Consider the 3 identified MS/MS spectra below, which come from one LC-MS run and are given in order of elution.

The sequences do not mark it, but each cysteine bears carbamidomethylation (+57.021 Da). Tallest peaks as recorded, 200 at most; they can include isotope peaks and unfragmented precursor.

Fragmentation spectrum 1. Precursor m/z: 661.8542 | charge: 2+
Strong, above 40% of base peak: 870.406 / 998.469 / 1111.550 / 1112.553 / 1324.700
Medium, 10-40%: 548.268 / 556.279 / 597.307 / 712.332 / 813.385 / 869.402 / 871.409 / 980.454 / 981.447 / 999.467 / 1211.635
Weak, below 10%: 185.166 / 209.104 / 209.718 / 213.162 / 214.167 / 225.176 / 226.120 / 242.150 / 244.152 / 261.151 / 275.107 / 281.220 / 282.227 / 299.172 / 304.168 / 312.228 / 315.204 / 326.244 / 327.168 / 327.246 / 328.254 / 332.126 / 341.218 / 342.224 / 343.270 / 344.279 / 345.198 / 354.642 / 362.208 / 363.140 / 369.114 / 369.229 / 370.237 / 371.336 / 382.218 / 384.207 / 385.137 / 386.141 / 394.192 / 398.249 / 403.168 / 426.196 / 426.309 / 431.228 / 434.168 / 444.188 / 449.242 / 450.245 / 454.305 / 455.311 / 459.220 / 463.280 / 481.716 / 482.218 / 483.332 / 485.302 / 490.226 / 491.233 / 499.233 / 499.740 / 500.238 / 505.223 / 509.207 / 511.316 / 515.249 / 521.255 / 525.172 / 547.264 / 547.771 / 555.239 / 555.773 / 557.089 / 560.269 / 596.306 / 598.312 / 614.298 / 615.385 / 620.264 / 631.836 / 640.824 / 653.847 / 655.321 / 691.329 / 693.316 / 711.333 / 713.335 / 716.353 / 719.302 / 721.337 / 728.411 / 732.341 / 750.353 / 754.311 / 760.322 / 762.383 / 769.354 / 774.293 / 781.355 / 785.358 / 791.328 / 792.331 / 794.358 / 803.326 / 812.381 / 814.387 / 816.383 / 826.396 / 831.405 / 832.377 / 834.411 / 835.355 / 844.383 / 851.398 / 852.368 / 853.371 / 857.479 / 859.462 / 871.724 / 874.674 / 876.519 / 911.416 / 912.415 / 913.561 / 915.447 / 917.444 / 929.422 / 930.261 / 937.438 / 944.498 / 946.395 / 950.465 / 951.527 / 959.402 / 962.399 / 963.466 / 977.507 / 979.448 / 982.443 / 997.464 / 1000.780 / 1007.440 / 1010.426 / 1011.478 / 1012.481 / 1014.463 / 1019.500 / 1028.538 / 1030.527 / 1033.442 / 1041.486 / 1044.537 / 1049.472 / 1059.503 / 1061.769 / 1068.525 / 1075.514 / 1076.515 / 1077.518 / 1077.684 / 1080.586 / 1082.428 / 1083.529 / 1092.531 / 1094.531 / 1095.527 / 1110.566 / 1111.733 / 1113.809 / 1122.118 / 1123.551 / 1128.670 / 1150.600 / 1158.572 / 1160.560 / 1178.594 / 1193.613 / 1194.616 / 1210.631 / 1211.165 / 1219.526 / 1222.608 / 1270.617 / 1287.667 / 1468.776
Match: IVLQGTDFSTNK
Match probability: 90%
Peak assignments: a2 = 185.166, b2 = 213.162, b2 isotope = 214.167, y2 = 261.151, b3 = 326.244, b3 isotope = 327.246, y3 = 362.208, y8-H2O²⁺ = 426.196, a4 = 426.309, y4-H2O = 431.228, y4 = 449.242, y4 isotope = 450.245, b4 = 454.305, b4 isotope = 455.311, a5 = 483.332, y9-H2O²⁺ = 490.226, y9²⁺ = 499.233, b5 = 511.316, y10-NH3²⁺ = 547.264, y10²⁺ = 555.773, y5 = 596.306, y6-H2O = 693.316, y6 = 711.333, y7-H2O = 794.358, y7 = 812.381, y8-H2O = 851.398, y8-NH3 = 852.368, y8-NH3 isotope = 853.371, y8 = 869.402, y9-H2O = 979.448, y9 = 997.464, b10-H2O = 1044.537, y10-H2O = 1092.531, b11-H2O = 1158.572

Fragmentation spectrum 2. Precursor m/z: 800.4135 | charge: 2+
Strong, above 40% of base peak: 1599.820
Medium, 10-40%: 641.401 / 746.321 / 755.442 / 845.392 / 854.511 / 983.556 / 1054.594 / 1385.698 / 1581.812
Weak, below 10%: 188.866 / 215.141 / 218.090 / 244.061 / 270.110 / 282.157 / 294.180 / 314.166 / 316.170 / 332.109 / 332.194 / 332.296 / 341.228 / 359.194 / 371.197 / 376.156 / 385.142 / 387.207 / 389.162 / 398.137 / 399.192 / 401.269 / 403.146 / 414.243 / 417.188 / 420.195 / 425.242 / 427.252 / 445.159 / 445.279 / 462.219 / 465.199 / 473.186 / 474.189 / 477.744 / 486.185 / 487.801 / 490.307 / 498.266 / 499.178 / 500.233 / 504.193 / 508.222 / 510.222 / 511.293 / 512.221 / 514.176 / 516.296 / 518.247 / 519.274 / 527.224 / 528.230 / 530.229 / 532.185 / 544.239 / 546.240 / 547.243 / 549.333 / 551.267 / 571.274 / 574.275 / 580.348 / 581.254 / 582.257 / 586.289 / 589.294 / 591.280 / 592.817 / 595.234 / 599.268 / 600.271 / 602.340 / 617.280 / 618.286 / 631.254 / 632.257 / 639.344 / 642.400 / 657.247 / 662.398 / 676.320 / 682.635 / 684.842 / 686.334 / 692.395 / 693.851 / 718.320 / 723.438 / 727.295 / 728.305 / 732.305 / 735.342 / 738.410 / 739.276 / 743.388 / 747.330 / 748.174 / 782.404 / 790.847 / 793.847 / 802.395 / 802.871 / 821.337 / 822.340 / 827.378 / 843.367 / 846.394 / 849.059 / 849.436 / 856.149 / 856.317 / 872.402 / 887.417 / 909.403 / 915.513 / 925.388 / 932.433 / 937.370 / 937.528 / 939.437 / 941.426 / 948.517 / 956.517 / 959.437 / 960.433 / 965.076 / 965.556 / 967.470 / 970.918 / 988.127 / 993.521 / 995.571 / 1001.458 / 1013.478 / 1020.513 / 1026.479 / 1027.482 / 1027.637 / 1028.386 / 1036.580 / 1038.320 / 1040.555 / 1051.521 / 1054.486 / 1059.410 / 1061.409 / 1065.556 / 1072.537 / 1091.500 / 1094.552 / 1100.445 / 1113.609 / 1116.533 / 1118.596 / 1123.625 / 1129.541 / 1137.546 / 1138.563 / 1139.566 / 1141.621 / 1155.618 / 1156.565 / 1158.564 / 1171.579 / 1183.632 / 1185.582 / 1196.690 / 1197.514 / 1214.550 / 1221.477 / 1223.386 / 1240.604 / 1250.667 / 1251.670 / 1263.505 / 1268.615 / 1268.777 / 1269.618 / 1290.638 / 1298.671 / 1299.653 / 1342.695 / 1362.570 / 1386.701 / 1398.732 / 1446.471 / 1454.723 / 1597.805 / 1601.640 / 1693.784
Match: TLSDEAEVNPVIGQK
Match probability: 99%
Peak assignments: b2 = 215.141, SDE internal = 332.109, y3 = 332.194, b4-H2O = 399.192, SDEA internal = 403.146, DEAE internal = 445.159, y4 = 445.279, a5 = 518.247, b5-H2O = 528.230, b5 = 546.240, b5 isotope = 547.243, b6-H2O = 599.268, b6-H2O isotope = 600.271, b6 = 617.280, b6 isotope = 618.286, y6 = 641.401, y6 isotope = 642.400, y13-NH3²⁺ = 684.842, b7-H2O = 728.305, y7-NH3 = 738.410, b7 = 746.321, b7 isotope = 747.330, y7 = 755.442, b8-H2O = 827.378, b8 = 845.392, b8 isotope = 846.394, y8 = 854.511, b9-H2O = 941.426, b9 = 959.437, b9 isotope = 960.433, y9 = 983.556, y10-H2O = 1036.580, y10 = 1054.594, b11-H2O = 1137.546, y11 = 1183.632, y12 = 1298.671, y13 = 1385.698, y13 isotope = 1386.701, precursor = 1599.820

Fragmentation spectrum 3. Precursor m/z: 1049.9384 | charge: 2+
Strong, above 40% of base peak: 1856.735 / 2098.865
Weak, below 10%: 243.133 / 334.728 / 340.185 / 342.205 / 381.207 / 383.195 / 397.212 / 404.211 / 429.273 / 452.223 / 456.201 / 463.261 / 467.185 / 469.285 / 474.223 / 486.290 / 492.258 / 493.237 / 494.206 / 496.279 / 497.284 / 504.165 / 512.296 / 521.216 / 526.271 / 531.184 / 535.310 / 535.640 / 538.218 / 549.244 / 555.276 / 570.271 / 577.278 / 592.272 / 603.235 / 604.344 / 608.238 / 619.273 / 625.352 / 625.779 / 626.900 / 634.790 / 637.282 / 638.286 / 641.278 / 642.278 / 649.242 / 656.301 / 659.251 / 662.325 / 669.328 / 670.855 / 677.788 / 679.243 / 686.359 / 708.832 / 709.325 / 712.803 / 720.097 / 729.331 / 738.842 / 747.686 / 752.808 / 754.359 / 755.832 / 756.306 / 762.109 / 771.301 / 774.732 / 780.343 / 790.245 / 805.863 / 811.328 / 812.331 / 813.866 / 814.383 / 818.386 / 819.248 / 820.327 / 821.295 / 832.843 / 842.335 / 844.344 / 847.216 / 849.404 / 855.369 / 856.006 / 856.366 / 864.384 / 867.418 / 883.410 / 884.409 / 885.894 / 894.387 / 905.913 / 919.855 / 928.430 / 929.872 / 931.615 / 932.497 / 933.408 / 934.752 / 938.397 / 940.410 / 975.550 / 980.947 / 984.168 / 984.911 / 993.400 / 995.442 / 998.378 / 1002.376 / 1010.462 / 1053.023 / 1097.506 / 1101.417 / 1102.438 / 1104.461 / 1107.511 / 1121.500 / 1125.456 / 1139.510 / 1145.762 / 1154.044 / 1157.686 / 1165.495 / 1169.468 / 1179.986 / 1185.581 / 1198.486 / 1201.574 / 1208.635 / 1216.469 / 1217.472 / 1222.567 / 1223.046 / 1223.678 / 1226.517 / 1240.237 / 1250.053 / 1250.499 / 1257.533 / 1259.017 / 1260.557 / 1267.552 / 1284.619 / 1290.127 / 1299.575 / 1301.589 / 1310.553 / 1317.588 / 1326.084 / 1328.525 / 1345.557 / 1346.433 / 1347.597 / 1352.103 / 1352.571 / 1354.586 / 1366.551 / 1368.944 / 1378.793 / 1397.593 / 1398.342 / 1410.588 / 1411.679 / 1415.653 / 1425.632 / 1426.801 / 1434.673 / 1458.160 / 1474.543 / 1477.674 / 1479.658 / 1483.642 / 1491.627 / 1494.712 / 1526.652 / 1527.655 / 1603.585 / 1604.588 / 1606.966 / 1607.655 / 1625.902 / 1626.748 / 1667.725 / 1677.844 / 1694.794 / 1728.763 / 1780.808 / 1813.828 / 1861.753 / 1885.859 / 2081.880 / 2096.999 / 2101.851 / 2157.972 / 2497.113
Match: IEPGVEEEDVCAYDCADK
Match probability: 90%
Peak assignments: b2 = 243.133, b3 = 340.185, EPGV internal = 383.195, b4 = 397.212, VCAY internal = 494.206, b5 = 496.279, b5 isotope = 497.284, y5 = 608.238, PGVEEE internal = 641.278, b7 = 754.359, y6 = 771.301, y7 = 842.335, b8 = 883.410, y17²⁺ = 993.400, y8 = 1002.376, b10 = 1097.506, y10 = 1216.469, y10 isotope = 1217.472, b11 = 1257.533, b12-H2O = 1310.553, y12 = 1474.543, b13 = 1491.627, y13 = 1603.585, y13 isotope = 1604.588, y16 = 1856.735, precursor = 2098.865

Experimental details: The analysed material came from Phytophthora nicotianae. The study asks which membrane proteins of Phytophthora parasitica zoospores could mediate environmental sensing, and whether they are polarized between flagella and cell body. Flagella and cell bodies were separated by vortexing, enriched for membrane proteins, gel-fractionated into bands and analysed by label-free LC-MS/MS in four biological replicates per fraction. Sample conditions: material: zoospore cell body membrane fraction; time: zoospore stage; medium: V8 liquid medium, then 2% water agar for 7 days, zoospores released in water; extract: membrane-enriched (Mem-PER), SDS-PAGE gel band in-gel tryptic digest. Enzyme: trypsin. The mass spectrometer was timsTOF Pro.